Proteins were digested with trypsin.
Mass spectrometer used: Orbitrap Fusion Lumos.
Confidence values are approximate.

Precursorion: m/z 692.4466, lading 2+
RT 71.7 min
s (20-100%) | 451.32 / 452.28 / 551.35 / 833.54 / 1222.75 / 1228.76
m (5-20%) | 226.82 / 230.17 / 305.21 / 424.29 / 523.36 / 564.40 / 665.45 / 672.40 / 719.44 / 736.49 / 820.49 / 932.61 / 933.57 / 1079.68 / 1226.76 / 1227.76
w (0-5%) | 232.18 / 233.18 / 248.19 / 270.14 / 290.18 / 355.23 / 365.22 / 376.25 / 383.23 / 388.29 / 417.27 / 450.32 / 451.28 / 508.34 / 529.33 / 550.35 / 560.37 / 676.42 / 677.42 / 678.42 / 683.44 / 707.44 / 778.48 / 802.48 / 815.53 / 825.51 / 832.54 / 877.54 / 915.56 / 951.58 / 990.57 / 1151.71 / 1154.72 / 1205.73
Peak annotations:
451.32,y1 +K(tmtpro)
564.40,y2 +L
665.45,y3 +T
736.49,y4 +A
833.54,y5 +P
417.27,y5^2
932.61,y6 +V
452.28,b1 +(tmtpro)-F
551.35,b2 +V
719.44,b4 +PA
820.49,b5 +T
933.57,b6 +L
815.53,y5-H2O
802.48,b5-H2O
915.56,b6-H2O
424.29,a1
523.36,a2
683.44,parent-H2O^2
270.14,internal-PAT
383.23,internal-PATL
305.21,whole tag
Top hit: (tmtpro)-FVPATLK(tmtpro) [0.99]
Modifications: a TMTpro tag on the N-terminus and a TMTpro tag on K7 | Monoisotopic mass: 1382.8783 Da | Explained intensity: 71% | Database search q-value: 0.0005 | Precursor neutral mass: 1382.879 Da | Residues the ladder does not order: none